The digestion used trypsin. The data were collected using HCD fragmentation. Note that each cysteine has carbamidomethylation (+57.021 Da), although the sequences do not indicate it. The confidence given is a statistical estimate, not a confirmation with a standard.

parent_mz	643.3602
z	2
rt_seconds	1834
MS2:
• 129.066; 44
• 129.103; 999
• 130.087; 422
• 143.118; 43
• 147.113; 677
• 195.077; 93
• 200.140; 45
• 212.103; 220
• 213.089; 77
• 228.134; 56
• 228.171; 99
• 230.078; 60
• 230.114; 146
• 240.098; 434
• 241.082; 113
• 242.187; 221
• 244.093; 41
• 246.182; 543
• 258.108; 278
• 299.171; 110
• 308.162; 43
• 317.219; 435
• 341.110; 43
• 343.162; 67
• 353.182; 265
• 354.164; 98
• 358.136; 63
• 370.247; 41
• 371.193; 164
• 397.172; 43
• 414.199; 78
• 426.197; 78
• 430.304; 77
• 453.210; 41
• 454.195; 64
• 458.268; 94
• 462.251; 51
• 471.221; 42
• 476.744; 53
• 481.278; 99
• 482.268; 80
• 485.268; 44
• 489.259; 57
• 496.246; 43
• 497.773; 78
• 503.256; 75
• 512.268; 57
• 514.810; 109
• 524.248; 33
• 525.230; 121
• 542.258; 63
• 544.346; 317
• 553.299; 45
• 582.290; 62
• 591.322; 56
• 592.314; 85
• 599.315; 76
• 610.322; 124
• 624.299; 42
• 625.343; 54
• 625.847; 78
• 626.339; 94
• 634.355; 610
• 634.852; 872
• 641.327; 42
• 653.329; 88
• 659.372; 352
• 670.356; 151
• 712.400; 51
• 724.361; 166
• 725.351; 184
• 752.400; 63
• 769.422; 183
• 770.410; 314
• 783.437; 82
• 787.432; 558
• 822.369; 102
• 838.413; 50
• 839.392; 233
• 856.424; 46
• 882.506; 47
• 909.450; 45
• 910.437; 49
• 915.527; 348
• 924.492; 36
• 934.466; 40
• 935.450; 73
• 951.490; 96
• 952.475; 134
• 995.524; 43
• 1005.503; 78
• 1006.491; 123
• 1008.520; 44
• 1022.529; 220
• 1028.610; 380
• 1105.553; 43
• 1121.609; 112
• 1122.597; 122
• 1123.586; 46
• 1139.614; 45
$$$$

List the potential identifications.
QELKQDNIAVK
Match confidence: 99%

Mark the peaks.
{"y1-H2O": 129.10, "prec-NH3^2": 634.85, "y1": 147.11, "prec-H2O^2": 634.36, "y7": 787.43, "y2": 246.18, "y3": 317.22, "b2-H2O": 240.10, "y1-NH3": 130.09, "y9": 1028.61, "y6": 659.37, "y8": 915.53, "y5": 544.35, "y7-NH3": 770.41, "b2": 258.11, "b3-H2O": 353.18, "b7-NH3": 839.39, "int LK": 242.19, "b9-H2O": 1022.53, "b6-NH3": 725.35, "y7-H2O": 769.42, "b6-H2O": 724.36, "b3": 371.19, "a2": 230.11, "b8-NH3": 952.48, "b5-NH3": 610.32, "b2-NH3": 241.08, "int NIA": 299.17, "y9^2": 514.81, "y2-H2O": 228.17, "b4-H2O": 481.28, "b3-NH3": 354.16, "b8-H2O": 951.49, "y8^2": 458.27, "int DNIA": 414.20, "y4": 430.30, "int DNI": 343.16, "int QDN": 358.14, "int DN": 230.08, "int NI": 228.13, "b8-NH3^2": 476.74, "b7-H2O": 838.41, "b7": 856.42, "int NI-CO": 200.14, "b10": 1139.61, "int QDNI": 471.22, "int LKQ": 370.25, "int QD": 244.09}

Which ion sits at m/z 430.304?
m/z 430.304, ion y4, the last 4 residues (IAVK), charge 1+.

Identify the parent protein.
AP-3 complex subunit delta-1 (AP3D1, O14617), residues 45 to 55.